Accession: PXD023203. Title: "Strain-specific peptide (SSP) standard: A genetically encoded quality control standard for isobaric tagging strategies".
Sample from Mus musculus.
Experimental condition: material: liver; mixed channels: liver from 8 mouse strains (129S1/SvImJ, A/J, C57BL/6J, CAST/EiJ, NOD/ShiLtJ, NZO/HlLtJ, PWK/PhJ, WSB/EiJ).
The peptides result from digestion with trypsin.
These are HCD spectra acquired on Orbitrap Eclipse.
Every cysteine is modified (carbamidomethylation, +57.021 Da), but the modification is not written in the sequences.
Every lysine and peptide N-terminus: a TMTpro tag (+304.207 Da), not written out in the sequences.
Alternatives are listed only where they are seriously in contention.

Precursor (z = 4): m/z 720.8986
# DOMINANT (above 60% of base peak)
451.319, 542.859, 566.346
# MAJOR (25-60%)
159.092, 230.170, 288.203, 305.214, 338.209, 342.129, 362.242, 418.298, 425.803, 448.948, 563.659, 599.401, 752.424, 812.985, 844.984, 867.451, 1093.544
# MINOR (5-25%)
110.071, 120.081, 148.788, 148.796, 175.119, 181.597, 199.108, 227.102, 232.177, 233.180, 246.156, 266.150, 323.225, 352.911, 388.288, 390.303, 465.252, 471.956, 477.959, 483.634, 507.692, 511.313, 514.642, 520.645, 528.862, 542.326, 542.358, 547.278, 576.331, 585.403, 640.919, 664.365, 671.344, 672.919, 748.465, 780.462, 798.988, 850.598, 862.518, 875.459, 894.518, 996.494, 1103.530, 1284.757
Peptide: IKPHLM(ox)SQEVPEDWDK
Reliability: 99%
Cleavages seen: 14 of 15; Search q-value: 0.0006; Protein match: Protein disulfide-isomerase (P4hb, P09103); Measured neutral mass: 2879.565 Da; Stretches of unproven order: P3-H4
Peak assignments:
- 451.319: y1
- 566.346: y2
- 542.859: b4^2
- 425.803: b2^2
- 342.129: int(PED)
- 418.298: b1
- 844.984: b9^2
- 599.401: b5^2
- 752.424: y3
- 448.948: b6^3
- 563.659: b9^3
- 1093.544: y6
- 362.242: b4^3
- 305.214: intact tag
- 867.451: y4
- 159.092: immonium W
- 199.108: int(PE-28)
- 227.102: int(PE)
- 547.278: y6^2
- 520.645: b8^3
- 996.494: y5
- 780.462: b8^2
- 390.303: a1
- 672.919: b6^2
- 850.598: b2
- 110.071: immonium H
- 477.959: b7^3
- 894.518: b10^2